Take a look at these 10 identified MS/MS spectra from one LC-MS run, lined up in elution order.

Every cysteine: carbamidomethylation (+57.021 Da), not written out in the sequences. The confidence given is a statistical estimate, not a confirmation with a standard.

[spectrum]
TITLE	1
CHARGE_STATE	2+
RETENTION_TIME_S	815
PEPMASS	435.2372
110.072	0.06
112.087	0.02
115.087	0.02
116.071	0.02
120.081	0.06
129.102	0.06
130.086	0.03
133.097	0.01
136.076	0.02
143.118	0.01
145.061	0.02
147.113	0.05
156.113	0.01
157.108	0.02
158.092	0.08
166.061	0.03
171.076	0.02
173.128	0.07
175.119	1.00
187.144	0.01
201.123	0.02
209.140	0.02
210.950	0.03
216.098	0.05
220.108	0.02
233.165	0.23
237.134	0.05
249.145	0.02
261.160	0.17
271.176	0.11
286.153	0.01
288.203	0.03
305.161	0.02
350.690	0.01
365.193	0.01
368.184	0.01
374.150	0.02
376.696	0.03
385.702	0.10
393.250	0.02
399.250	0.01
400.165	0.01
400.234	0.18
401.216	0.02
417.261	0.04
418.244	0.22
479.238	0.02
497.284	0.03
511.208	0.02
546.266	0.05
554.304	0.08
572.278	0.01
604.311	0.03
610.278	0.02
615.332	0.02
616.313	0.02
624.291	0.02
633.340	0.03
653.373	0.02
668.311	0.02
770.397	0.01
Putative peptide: VHQNMLK (strong)
Elemental formula: C37H64N12O10S | Theoretical neutral mass: 868.4589 Da | Error: +1.1 ppm | Bonds covered: 6 of 6 | Measured neutral mass: 868.460 Da
Annotated peaks: 110.072 imm. H; 129.102 y1-H2O; 130.086 y1-NH3; 147.113 y1; 209.140 a2; 237.134 b2; 365.193 b3; 385.702 y6²⁺; 479.238 b4; 610.278 b5; 616.313 y5-NH3; 633.340 y5; 770.397 y6

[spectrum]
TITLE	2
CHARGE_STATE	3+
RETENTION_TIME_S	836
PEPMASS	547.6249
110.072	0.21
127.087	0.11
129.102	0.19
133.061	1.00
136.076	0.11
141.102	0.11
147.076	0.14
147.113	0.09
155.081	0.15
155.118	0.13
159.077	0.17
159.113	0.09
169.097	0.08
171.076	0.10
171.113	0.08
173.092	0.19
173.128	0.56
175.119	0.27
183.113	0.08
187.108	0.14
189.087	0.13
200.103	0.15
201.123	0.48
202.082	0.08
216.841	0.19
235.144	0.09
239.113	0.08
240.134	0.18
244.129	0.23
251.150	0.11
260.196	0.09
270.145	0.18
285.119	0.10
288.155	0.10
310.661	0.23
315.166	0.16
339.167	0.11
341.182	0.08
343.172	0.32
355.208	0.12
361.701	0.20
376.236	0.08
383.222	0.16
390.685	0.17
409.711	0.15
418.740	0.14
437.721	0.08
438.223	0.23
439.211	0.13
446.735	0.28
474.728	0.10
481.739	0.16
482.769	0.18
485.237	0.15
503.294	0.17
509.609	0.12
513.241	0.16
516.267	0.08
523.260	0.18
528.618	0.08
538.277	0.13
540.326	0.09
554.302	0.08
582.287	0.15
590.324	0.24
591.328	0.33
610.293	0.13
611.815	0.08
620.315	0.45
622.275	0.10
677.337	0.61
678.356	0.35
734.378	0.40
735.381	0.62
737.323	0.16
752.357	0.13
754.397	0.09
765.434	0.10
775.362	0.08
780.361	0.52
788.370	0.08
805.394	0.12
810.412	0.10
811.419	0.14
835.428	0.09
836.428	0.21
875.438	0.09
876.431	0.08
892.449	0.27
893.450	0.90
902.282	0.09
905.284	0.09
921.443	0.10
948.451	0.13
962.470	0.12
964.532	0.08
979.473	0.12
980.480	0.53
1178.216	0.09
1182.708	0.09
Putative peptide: PTRPAK[GG]AQGPGGAYR (very strong)
Elemental formula: C70H113N25O21 | Theoretical neutral mass: 1639.8543 Da | Error: -0.9 ppm | Bonds covered: 7 of 14 | Measured neutral mass: 1639.853 Da
Annotated peaks: 136.076 imm. Y; 171.113 a2; 175.119 y1; 310.661 y6²⁺; 339.167 y7²⁺; 355.208 b3; 383.222 b6²⁺; 418.740 b7²⁺; 482.769 b8²⁺; 523.260 y5; 620.315 y6; 677.337 y7; 765.434 b6; 788.370 y8-NH3; 805.394 y8; 876.431 y9; 964.532 b8

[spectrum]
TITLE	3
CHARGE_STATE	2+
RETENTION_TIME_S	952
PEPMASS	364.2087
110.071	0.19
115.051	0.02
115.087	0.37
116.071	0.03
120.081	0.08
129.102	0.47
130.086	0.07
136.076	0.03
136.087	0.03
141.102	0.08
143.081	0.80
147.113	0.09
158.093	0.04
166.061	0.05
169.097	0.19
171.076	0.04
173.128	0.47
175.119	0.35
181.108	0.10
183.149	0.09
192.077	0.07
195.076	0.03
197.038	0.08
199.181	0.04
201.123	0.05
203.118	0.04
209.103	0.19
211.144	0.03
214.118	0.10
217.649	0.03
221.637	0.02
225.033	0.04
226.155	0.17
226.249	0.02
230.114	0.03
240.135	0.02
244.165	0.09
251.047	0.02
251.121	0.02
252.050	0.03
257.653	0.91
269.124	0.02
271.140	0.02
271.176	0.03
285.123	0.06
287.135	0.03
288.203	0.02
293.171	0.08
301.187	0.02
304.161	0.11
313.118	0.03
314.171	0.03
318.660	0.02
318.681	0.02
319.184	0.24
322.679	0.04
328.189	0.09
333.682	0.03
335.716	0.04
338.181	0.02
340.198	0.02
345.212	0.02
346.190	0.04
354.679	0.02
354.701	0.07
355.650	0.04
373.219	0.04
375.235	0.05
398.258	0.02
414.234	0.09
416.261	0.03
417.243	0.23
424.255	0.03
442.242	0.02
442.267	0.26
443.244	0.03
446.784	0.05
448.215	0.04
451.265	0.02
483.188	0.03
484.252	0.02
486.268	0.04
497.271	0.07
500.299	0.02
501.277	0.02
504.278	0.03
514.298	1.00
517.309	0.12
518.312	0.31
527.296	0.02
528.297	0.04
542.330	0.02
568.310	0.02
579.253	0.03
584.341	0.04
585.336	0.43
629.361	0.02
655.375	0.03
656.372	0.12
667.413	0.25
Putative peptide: AAAPIER (very strong)
Elemental formula: C31H54N10O10 | Theoretical neutral mass: 726.4024 Da | Error: +0.6 ppm | Bonds covered: 6 of 6 | Measured neutral mass: 726.403 Da
Annotated peaks: 115.087 a2; 141.102 int AP-CO; 143.081 b2; 158.093 y1-NH3; 169.097 int AP; 175.119 y1; 183.149 int PI-CO; 211.144 int PI; 214.118 b3; 240.135 int AAP; 257.653 y4²⁺; 287.135 y2-NH3; 293.171 y5²⁺; 304.161 y2; 417.243 y3; 424.255 b5; 497.271 y4-NH3; 514.298 y4; 568.310 y5-NH3; 585.336 y5; 656.372 y6

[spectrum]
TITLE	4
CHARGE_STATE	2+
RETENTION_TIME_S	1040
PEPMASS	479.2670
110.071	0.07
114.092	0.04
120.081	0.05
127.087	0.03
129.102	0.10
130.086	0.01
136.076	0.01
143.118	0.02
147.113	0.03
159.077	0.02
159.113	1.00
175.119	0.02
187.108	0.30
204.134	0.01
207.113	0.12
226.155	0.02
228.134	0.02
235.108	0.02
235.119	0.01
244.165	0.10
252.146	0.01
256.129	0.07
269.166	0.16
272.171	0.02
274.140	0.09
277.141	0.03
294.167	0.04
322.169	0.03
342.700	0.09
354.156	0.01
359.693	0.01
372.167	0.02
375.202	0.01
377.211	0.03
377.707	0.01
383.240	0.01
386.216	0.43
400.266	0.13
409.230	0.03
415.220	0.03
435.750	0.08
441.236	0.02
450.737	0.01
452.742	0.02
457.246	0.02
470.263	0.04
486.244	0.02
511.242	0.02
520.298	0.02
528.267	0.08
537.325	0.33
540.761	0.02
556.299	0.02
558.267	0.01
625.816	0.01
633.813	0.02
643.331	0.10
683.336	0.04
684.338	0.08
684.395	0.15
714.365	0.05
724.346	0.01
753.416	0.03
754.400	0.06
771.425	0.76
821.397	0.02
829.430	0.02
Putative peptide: SVSFHRPK (very strong)
Elemental formula: C43H68N14O11 | Theoretical neutral mass: 956.5192 Da | Error: +0.3 ppm | Bonds covered: 7 of 7 | Measured neutral mass: 956.519 Da
Annotated peaks: 110.071 imm. H; 120.081 imm. F; 129.102 y1-H2O; 130.086 y1-NH3; 147.113 y1; 159.113 a2; 187.108 b2; 207.113 int SF-CO; 226.155 y2-H2O; 235.108 int SF; 244.165 y2; 256.129 b3-H2O; 269.166 y4²⁺; 274.140 b3; 294.167 int HR; 342.700 y5²⁺; 354.156 int SFH-H2O; 372.167 int SFH; 377.211 y6-H2O²⁺; 377.707 y6-NH3²⁺; 383.240 y3-NH3; 386.216 y6²⁺; 400.266 y3; 435.750 y7²⁺; 441.236 int FHR; 470.263 precursor-H2O²⁺; 520.298 y4-NH3; 528.267 int SFHR; 537.325 y4; 558.267 b5; 684.395 y5; 714.365 b6; 753.416 y6-H2O; 754.400 y6-NH3; 771.425 y6

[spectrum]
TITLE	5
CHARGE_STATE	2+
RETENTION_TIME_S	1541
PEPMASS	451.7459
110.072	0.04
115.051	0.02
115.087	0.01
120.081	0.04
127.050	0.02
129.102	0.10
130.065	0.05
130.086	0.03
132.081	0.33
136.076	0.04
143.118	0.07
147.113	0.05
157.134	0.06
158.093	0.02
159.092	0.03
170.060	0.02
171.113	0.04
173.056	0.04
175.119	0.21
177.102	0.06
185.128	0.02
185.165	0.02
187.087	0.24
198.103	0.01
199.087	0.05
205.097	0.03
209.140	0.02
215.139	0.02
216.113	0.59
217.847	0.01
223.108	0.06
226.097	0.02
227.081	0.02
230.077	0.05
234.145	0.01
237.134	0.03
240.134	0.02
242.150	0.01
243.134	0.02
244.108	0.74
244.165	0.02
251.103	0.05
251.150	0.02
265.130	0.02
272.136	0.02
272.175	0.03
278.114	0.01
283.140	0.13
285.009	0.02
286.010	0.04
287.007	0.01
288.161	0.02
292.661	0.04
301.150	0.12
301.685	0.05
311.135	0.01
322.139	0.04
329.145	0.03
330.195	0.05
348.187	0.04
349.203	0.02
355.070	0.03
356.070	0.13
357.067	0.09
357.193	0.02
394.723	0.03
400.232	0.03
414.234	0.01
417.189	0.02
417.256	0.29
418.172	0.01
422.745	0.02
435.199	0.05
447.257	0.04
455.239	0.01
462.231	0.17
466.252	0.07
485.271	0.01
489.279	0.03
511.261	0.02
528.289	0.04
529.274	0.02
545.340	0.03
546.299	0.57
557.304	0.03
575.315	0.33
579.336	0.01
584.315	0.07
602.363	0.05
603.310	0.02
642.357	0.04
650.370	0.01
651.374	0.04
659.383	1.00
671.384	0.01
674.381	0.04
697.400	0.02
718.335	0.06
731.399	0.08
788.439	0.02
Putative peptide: GFIHVNSK with an M+1 precursor (strong)
Elemental formula: C41H64N12O11 | Theoretical neutral mass: 900.4818 Da | Bonds covered: 6 of 7 | Measured neutral mass: 901.477 Da (M+1 peak)
Annotated peaks: 110.072 imm. H; 120.081 imm. F; 129.102 y1-H2O; 130.086 y1-NH3; 147.113 y1; 177.102 a2; 187.087 b2-H2O; 205.097 b2; 234.145 y2; 292.661 y5²⁺; 348.187 y3; 349.203 y6²⁺; 447.257 y4; 455.239 b4; 584.315 y5; 697.400 y6

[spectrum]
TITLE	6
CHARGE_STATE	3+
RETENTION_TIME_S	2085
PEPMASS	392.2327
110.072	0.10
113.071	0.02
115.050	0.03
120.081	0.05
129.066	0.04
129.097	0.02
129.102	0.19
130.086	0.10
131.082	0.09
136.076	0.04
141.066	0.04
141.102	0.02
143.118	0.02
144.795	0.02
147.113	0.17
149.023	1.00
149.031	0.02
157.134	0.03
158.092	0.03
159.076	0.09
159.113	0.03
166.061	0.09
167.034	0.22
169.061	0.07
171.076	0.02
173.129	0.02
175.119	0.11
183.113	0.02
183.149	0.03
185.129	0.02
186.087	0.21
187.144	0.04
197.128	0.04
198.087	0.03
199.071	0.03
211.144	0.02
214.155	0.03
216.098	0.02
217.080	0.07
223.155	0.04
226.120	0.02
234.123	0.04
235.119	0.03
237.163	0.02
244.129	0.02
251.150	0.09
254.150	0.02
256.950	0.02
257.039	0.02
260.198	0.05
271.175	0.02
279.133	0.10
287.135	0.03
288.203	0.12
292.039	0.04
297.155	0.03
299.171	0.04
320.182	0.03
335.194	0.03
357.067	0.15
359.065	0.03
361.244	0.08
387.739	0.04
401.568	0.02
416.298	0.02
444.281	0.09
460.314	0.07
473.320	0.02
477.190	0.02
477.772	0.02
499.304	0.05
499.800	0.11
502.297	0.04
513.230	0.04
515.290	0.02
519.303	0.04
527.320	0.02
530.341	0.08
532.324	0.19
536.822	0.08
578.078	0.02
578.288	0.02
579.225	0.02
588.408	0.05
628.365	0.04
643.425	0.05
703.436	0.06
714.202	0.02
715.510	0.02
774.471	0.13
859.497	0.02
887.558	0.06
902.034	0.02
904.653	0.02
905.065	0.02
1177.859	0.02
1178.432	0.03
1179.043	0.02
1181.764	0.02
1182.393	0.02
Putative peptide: TGQLADKVTLK with an M+1 precursor (very strong)
Elemental formula: C51H92N14O17 | Theoretical neutral mass: 1172.6765 Da | Bonds covered: 10 of 10 | Measured neutral mass: 1173.676 Da (M+1 peak)
Annotated peaks: 129.102 y1-H2O; 130.086 y1-NH3; 131.082 a2; 141.066 b2-H2O; 147.113 y1; 159.076 b2; 260.198 y2; 287.135 b3; 299.171 int GQL; 361.244 y3; 387.739 y7²⁺; 444.281 y8²⁺; 460.314 y4; 499.304 y9-H2O²⁺; 499.800 y9-NH3²⁺; 536.822 y10²⁺; 588.408 y5; 703.436 y6; 774.471 y7; 887.558 y8

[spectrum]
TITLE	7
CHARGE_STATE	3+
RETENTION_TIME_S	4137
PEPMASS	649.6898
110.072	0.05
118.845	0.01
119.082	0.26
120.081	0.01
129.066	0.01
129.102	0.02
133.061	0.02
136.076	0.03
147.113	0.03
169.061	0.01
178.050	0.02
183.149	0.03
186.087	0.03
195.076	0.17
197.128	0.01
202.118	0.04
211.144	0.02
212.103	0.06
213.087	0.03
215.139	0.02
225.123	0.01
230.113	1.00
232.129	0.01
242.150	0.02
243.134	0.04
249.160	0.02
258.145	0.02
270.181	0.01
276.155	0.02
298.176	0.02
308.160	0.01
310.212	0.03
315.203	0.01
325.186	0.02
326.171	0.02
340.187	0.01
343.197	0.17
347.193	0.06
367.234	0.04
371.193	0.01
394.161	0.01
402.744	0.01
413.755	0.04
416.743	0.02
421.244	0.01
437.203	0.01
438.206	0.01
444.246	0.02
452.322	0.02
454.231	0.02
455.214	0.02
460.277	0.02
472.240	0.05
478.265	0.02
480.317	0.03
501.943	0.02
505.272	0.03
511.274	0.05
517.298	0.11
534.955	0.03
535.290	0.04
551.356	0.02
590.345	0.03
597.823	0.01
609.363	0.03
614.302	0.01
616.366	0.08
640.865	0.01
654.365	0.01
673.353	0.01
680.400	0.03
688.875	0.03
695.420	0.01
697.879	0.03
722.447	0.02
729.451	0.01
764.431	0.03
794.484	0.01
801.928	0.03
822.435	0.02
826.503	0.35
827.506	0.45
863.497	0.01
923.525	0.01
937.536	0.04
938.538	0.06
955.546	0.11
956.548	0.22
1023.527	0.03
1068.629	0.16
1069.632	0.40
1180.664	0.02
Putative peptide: TQIRPVHFTNLSHALVN (very strong)
Elemental formula: C87H139N27O24 | Theoretical neutral mass: 1946.0486 Da | Error: -0.5 ppm | Bonds covered: 10 of 16 | Measured neutral mass: 1946.048 Da
Annotated peaks: 110.072 imm. H; 120.081 imm. F; 133.061 y1; 202.118 a2; 212.103 b2-H2O; 213.087 b2-NH3; 230.113 b2; 232.129 y2; 315.203 a3; 325.186 b3-H2O; 326.171 b3-NH3; 343.197 b3; 416.743 b7²⁺; 597.823 b10²⁺; 654.365 b11²⁺; 688.875 b12-H2O²⁺; 695.420 b6; 697.879 b12²⁺; 801.928 b14²⁺

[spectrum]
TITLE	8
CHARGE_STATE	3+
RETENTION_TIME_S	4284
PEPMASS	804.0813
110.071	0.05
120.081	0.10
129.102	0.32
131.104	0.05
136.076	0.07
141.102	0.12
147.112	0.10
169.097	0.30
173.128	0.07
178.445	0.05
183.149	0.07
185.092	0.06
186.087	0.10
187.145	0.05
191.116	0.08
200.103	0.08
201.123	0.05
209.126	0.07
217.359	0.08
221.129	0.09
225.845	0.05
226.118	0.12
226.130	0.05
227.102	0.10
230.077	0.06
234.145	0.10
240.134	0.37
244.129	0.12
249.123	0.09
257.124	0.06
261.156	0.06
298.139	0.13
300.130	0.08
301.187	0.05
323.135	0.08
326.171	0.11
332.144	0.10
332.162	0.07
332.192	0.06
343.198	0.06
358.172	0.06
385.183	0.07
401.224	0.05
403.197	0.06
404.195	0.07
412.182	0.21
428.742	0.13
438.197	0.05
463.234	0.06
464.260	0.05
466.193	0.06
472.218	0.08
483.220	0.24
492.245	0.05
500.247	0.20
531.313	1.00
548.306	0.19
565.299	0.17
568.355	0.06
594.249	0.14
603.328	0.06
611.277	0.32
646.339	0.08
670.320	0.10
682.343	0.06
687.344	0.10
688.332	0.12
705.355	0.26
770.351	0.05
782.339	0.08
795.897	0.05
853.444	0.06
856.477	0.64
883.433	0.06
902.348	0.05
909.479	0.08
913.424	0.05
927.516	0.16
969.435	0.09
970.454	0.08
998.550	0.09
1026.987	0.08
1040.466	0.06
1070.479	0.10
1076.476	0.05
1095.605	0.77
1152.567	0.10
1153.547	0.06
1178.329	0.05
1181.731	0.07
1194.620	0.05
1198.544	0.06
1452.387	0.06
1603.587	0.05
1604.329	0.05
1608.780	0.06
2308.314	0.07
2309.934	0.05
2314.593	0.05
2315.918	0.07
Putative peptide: FTTAANVPEANAQPAAPIDPSISK (strong)
Elemental formula: C106H168N28O36 | Theoretical neutral mass: 2409.2176 Da | Error: +1.9 ppm | Bonds covered: 11 of 23 | Measured neutral mass: 2409.222 Da
Annotated peaks: 120.081 imm. F; 129.102 y1-H2O; 147.112 y1; 221.129 a2; 226.118 int TAA-H2O; 234.145 y2; 240.134 int PAA; 244.129 int TAA; 249.123 b2; 257.124 int AAN; 298.139 int PEA; 326.171 int VPE; 332.162 b3-H2O; 358.172 int TAAN; 385.183 int ANAQ; 403.197 b4-H2O; 412.182 int PEAN; 428.742 y8²⁺; 464.260 y9²⁺; 483.220 int PEANA; 492.245 b5; 531.313 y5; 548.306 y11²⁺; 565.299 int PAAPID; 603.328 y12-H2O²⁺; 611.277 int PEANAQ; 646.339 y6; 687.344 b7-H2O; 688.332 b7-NH3; 705.355 b7; 853.444 y17²⁺; 856.477 y8; 927.516 y9; 998.550 y10; 1095.605 y11

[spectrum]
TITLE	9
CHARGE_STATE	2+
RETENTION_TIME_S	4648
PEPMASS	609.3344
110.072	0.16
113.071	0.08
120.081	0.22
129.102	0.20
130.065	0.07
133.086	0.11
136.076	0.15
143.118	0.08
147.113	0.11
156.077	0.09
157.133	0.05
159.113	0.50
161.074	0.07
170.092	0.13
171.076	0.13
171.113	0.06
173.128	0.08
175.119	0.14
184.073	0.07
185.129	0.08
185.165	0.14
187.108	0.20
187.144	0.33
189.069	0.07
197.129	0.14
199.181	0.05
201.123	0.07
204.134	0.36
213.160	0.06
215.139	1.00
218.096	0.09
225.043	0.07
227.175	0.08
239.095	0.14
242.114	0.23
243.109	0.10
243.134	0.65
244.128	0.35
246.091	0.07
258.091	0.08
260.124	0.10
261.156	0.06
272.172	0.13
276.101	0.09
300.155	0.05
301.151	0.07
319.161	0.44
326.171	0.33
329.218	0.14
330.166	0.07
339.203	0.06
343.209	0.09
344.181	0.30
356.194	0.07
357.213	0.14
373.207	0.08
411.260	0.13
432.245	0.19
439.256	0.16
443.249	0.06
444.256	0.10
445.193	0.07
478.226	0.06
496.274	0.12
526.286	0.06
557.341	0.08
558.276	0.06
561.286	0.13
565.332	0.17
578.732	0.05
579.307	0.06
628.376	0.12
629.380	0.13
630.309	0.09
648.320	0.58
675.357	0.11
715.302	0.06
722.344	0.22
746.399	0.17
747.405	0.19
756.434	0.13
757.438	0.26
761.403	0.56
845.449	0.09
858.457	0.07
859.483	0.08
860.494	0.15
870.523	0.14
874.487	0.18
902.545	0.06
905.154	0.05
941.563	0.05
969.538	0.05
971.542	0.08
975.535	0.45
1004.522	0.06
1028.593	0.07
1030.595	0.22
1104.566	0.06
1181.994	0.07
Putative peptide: LETLISELN[Deamidated]GK (very strong)
Elemental formula: C53H92N12O20 | Theoretical neutral mass: 1216.6551 Da | Error: -0.7 ppm | Bonds covered: 9 of 10 | Measured neutral mass: 1216.654 Da
Annotated peaks: 129.102 y1-H2O; 147.113 y1; 187.108 y2-NH3; 204.134 y2; 215.139 a2; 243.134 b2; 301.151 y3-H2O; 319.161 y3; 326.171 b3-H2O; 330.166 int ISE; 344.181 b3; 432.245 y4; 439.256 b4-H2O; 443.249 int LISE; 445.193 int SELN[Deamidated]; 561.286 y5; 630.309 y6-H2O; 648.320 y6; 761.403 y7; 874.487 y8; 975.535 y9

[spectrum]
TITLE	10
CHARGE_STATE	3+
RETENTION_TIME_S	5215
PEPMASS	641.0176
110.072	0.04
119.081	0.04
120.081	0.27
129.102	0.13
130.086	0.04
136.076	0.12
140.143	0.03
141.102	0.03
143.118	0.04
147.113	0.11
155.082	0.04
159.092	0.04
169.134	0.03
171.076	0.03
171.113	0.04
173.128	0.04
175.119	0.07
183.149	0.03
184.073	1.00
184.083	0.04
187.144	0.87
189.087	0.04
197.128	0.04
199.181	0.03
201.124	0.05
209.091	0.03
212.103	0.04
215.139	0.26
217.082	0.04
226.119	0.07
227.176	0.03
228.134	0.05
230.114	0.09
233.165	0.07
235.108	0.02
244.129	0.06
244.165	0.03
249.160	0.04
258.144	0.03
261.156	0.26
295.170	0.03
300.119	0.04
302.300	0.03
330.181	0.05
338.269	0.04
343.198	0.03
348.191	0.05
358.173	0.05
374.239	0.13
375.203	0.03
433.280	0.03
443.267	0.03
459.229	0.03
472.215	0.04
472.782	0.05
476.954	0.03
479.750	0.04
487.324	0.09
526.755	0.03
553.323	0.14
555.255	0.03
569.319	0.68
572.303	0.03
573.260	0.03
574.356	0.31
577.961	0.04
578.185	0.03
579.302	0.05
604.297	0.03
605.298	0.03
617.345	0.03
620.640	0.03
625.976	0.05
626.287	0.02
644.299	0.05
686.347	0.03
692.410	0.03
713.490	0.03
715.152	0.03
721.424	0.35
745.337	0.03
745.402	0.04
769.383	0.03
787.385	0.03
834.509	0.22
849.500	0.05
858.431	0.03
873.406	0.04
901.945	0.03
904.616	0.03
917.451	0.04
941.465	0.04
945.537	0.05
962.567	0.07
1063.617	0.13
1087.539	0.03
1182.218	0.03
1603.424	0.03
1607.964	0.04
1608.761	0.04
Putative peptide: TLDK[GG]NTATQLFSLLNK (very strong)
Elemental formula: C84H141N23O28 | Theoretical neutral mass: 1920.0316 Da | Error: -0.3 ppm | Bonds covered: 12 of 15 | Measured neutral mass: 1920.031 Da
Annotated peaks: 120.081 imm. F; 129.102 y1-H2O; 130.086 y1-NH3; 147.113 y1; 173.128 int SL-CO; 187.144 a2; 197.128 b2-H2O; 199.181 int LL-CO; 201.124 int SL; 212.103 int TQ-H2O; 215.139 b2; 227.176 int LL; 228.134 int LN; 230.114 int TQ; 235.108 int FS; 244.129 y2-NH3; 244.165 y4²⁺; 261.156 y2; 330.181 int LFS-H2O; 343.198 int TQL; 348.191 int LFS; 358.173 int DK[GG]; 374.239 y3; 472.215 int DK[GG]N; 472.782 y8-H2O²⁺; 487.324 y4; 572.303 b4; 573.260 int DK[GG]NT; 574.356 y5; 686.347 b5; 721.424 y6; 769.383 b6-H2O; 834.509 y7; 858.431 b7; 941.465 b8-H2O; 945.537 y8-NH3; 962.567 y8; 1063.617 y9; 1087.539 b9

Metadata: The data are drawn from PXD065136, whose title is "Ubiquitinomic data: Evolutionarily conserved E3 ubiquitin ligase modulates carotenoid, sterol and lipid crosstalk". The sample comes from Phaffia rhodozyma. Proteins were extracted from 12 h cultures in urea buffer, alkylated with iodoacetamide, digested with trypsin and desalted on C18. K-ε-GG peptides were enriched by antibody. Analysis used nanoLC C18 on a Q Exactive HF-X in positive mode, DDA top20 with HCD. Conditions of this sample: strain: CBS 6938; genotype: wild type; material: cells; time: 12 h culture; extract: K-ε-GG ubiquitin remnant peptide enrichment. Enzyme used for proteolysis: trypsin. Setup: Q Exactive HF-X, HCD.